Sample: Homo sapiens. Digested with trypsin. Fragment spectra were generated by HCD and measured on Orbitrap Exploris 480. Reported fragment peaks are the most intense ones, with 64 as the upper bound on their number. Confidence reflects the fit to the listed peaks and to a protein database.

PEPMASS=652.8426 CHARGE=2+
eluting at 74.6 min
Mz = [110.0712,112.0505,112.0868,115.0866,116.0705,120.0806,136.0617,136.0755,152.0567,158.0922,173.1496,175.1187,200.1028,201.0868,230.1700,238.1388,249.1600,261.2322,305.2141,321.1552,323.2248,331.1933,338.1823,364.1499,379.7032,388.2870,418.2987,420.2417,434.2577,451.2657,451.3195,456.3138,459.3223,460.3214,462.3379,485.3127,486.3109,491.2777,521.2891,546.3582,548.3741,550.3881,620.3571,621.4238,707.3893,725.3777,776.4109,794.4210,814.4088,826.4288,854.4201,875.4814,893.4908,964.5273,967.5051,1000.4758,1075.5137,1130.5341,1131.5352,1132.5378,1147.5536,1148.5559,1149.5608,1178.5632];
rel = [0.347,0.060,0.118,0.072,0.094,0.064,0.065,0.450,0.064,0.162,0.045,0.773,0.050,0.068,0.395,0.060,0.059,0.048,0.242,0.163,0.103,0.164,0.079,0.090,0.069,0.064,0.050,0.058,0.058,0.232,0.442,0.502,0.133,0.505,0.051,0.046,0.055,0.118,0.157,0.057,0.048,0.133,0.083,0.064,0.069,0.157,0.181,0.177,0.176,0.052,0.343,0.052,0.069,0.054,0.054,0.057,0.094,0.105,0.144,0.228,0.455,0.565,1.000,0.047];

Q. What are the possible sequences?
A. (+304.21)-GEYAELYR
Chance of being right: 0.99

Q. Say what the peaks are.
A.
- immonium R-NH3, 112.09
- immonium Y, 136.08
- y1-NH3, 158.09
- y1, 175.12
- whole tag, 305.21
- y2-NH3, 321.16
- y2, 338.18
- internal EYA, 364.15
- y3, 451.27
- b2, 491.28
- b4, 725.38
- y6, 814.41
- a5, 826.43
- b5, 854.42
- b6, 967.51

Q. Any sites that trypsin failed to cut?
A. Zero missed sites.